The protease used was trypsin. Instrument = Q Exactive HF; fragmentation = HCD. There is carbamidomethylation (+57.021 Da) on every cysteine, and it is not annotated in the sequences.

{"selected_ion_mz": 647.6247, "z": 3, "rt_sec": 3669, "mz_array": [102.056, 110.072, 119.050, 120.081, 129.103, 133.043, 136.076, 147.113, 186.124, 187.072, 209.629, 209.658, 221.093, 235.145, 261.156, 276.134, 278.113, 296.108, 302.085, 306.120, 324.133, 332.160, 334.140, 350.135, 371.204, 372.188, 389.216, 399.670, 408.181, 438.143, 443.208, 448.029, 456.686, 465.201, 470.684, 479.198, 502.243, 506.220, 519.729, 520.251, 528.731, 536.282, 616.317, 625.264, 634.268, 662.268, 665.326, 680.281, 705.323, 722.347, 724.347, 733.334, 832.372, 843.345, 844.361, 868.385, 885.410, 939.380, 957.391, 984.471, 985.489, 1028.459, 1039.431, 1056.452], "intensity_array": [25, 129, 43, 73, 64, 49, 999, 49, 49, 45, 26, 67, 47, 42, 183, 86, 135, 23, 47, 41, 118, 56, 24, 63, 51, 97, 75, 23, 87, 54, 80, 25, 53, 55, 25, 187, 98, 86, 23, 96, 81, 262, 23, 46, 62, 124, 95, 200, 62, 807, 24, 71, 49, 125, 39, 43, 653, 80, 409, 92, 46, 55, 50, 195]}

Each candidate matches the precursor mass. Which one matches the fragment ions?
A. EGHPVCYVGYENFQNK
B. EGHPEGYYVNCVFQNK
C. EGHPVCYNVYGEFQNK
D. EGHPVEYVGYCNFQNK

Result: C, EGHPVCYNVYGEFQNK.

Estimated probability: 0.99
Fragment matches: 102.056 [a1], 110.072 [imm H], 120.081 [imm F], 129.103 [y1-H2O], 133.043 [imm C(cam)], 136.076 [imm Y], 147.113 [y1], 187.072 [b2], 221.093 [internal-YG], 261.156 [y2], 276.134 [internal-FQ], 278.113 [internal-YN], 306.120 [b3-H2O], 324.133 [b3], 334.140 [internal-GEF], 350.135 [internal-YGE], 371.204 [y3-H2O], 372.188 [y3-NH3], 389.216 [y3], 438.143 [internal-CYN], 443.208 [y7^2], 470.684 [b8-NH3^2], 479.198 [b8^2], 502.243 [b5-H2O], 519.729 [b9-H2O^2], 520.251 [b5], 528.731 [b9^2], 536.282 [y4], 634.268 [internal-PVCYN], 662.268 [b6-H2O], 665.326 [y5], 680.281 [b6], 705.323 [y6-NH3], 722.347 [y6], 733.334 [internal-PVCYNV], 843.345 [b7], 868.385 [y7-NH3], 885.410 [y7], 939.380 [b8-H2O], 957.391 [b8], 984.471 [y8], 1028.459 [a9], 1039.431 [b9-NH3], 1056.452 [b9]